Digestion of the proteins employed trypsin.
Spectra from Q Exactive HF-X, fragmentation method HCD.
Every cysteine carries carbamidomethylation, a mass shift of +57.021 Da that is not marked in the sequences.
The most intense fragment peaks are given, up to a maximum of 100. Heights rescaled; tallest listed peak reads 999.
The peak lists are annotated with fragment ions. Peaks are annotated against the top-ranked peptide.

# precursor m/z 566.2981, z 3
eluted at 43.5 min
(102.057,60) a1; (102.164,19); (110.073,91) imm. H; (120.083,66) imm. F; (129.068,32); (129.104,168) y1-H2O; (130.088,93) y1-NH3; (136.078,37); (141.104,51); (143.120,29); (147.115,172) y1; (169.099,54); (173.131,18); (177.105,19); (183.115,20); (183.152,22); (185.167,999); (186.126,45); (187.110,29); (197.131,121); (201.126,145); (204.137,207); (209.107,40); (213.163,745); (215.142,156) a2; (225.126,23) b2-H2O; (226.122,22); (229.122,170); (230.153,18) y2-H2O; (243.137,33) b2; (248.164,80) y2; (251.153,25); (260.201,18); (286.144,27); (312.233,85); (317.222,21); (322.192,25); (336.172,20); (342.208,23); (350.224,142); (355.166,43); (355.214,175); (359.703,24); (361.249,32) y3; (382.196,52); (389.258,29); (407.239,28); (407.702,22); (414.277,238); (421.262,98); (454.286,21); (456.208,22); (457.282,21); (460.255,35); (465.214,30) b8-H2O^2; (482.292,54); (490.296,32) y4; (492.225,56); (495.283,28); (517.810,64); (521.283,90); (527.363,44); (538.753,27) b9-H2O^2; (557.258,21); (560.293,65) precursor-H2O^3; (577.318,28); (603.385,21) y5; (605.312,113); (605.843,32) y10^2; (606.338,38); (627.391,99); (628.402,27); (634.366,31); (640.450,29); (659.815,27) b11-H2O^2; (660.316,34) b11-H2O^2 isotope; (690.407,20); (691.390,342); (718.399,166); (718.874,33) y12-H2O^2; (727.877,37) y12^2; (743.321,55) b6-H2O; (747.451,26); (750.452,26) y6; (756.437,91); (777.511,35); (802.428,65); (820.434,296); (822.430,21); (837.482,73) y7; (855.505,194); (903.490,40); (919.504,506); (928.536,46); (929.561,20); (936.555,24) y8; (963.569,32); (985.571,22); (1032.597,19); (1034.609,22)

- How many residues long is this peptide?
  Residues: 14.

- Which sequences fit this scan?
  - EIEDHHVSFIEITK (99%)

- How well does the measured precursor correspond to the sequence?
  The expected m/z is 566.2895, making the error +15.1 ppm.